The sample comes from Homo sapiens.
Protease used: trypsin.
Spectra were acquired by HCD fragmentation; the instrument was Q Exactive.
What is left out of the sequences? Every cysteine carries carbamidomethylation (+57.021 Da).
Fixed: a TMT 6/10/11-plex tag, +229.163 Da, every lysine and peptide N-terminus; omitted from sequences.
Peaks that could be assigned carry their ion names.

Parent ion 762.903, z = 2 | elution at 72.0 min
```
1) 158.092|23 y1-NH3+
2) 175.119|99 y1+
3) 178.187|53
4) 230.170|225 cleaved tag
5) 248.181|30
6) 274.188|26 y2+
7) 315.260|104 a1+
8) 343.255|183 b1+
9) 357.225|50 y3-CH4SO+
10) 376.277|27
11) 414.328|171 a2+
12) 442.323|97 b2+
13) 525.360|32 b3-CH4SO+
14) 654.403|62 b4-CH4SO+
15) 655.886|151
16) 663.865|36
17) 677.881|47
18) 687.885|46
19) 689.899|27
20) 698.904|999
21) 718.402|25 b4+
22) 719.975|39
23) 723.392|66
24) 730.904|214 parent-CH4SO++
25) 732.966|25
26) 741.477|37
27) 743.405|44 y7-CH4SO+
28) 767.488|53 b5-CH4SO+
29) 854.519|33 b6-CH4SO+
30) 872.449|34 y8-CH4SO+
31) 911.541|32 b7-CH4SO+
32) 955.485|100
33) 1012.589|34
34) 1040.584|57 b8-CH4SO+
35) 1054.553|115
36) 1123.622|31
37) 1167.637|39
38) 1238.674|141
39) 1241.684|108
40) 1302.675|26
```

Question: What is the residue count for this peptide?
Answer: Residues: 11.

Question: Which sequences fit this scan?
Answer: LVM(+15.99)ELSGEM(+15.99)VR (almost certain, 99%)

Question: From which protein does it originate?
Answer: NADH dehydrogenase [ubiquinone] iron-sulfur protein 2, mitochondrial (NDUFS2, O75306), residues 97 to 107.

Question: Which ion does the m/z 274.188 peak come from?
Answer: It is y2+ at m/z 274.188: the last 2 residues (VR), charge 1+.

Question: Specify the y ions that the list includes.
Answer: y1 and y2.

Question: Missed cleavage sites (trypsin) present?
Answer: There are none.